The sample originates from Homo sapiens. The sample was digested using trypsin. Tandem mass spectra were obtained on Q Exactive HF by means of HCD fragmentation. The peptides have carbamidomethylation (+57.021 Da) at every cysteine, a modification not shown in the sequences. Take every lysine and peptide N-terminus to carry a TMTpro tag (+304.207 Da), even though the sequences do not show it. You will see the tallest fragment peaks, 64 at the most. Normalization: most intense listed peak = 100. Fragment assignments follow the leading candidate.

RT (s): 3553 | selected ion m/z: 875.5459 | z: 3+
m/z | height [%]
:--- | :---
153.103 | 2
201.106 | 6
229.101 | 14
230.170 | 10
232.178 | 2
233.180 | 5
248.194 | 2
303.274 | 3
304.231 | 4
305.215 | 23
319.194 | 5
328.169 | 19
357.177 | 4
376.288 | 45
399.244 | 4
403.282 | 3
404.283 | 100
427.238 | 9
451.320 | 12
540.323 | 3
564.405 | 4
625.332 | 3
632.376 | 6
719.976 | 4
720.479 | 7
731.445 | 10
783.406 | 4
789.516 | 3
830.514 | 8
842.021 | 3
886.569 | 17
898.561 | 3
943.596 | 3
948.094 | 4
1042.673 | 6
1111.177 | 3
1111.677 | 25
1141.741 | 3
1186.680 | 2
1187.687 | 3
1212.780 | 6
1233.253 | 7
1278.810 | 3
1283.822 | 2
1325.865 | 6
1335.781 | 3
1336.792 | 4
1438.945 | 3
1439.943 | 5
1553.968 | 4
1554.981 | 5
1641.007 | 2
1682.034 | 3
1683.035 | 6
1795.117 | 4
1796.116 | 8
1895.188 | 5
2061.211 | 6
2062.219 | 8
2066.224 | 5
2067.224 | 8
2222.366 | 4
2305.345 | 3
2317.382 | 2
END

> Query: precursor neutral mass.
Neutral mass = 3 × (m/z − 1.00728) = 2623.616 Da.

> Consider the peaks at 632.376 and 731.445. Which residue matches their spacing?
Observed difference: 99.069. Matching residue: valine (V). Residue mass: 99.068.

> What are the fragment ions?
[(201.106, "int PM-28"), (229.101, "int PM"), (305.215, "cleaved tag"), (328.169, "int PMV"), (357.177, "int LQD"), (376.288, "a(1)"), (404.283, "b(1)"), (427.238, "int PMVV"), (451.320, "y(1)"), (540.323, "int PMVVL"), (564.405, "y(2)"), (632.376, "b(3)"), (719.976, "y(10)^2"), (731.445, "b(4)"), (789.516, "y(4)"), (830.514, "b(5)"), (886.569, "y(5)"), (943.596, "b(6)"), (1042.673, "y(6)"), (1111.177, "y(17)^2"), (1141.741, "y(7)"), (1186.680, "b(8)"), (1187.687, "b(8) M+1"), (1212.780, "y(8)"), (1325.865, "y(9)"), (1438.945, "y(10)"), (1439.943, "y(10) M+1"), (1553.968, "y(11)"), (1554.981, "y(11) M+1"), (1682.034, "y(12)"), (1795.117, "y(13)"), (1796.116, "y(13) M+1"), (2061.211, "b(16)"), (2062.219, "b(16) M+1")]

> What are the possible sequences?
VPMVVLQDILAVRPPQIK [very high, 99%]